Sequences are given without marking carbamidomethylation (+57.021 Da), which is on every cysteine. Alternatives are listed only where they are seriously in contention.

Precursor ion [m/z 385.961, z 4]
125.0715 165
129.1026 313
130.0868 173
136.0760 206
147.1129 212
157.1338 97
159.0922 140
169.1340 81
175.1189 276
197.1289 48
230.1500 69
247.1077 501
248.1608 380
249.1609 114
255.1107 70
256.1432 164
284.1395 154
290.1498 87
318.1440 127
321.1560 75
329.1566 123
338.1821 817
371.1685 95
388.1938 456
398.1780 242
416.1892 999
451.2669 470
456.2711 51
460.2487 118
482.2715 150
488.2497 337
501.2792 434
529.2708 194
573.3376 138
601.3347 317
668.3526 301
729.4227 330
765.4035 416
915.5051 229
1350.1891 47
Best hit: RDGSLPWLRPDTK
Probability: 99%
Chemical formula: C68H109N21O20 | Explained intensity: 51% | Backbone bonds with an ion: 7 of 12 | Precursor neutral mass: 1539.815 Da
Assignments:
  147.1129 y(1)
  248.1608 y(2)
  729.4227 y(6)
  915.5051 y(7)
  329.1566 b(3)
  416.1892 b(4)
  529.2708 b(5)
  129.1026 y(1)-18
  130.0868 y(1)-17
  230.1500 y(2)-18
  255.1107 b(2)-17
  398.1780 b(4)-18
  388.1938 a(4)
  501.2792 a(5)
  456.2711 int(WLR)
  482.2715 int(LRPD)
  765.4035 int(PWLRPD)
  159.0922 Imm-W

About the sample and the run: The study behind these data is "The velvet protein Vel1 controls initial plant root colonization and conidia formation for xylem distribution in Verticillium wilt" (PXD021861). Species of origin: Verticillium dahliae JR2. Experimental condition: strain: JR2; material: mycelium; medium: potato dextrose medium; time: 72 h growth; extract: GFP-Trap affinity pull-down. Proteins were subjected to digestion with trypsin. The measurements were made on Q Exactive HF. Peaks come from MaxQuant's processed lists, in which most multiply charged fragments are given as 1+.